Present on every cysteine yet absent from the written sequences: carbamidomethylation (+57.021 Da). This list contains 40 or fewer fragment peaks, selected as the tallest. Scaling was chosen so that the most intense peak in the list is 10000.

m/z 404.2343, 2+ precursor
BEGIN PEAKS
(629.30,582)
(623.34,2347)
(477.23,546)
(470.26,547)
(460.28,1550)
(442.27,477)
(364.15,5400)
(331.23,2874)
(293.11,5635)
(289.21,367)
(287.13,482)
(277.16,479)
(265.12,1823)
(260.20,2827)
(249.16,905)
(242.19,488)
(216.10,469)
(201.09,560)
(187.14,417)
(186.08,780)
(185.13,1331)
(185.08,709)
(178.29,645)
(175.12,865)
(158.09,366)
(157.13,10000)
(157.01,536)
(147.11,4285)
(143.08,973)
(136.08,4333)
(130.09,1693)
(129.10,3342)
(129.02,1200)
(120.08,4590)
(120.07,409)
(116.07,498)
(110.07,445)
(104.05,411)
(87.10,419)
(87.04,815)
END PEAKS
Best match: ALYEALK
Estimated confidence: 50%
Next best: ALYEAIK (confidence 50%)
Mass alone cannot separate the I and L versions.
Assigned peaks for the leading candidate:
ion	m/z
y1-H2O	129.10
y1-NH3	130.09
Imm-Y	136.08
y1	147.11
a2	157.13
b2	185.13
internal EA	201.09
y2-H2O	242.19
internal LY-CO	249.16
y2	260.20
internal YE-CO	265.12
internal LY	277.16
internal YE	293.11
y3	331.23
internal YEA	364.15
y4-H2O	442.27
y4	460.28
b4	477.23
y5	623.34

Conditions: The origin of the sample is Homo sapiens. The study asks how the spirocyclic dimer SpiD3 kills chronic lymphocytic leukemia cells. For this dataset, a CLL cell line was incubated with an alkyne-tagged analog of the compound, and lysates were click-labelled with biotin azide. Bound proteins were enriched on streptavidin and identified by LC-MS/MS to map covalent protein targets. Digestion enzyme: trypsin. Instrument = Orbitrap Fusion Lumos; fragmentation = HCD.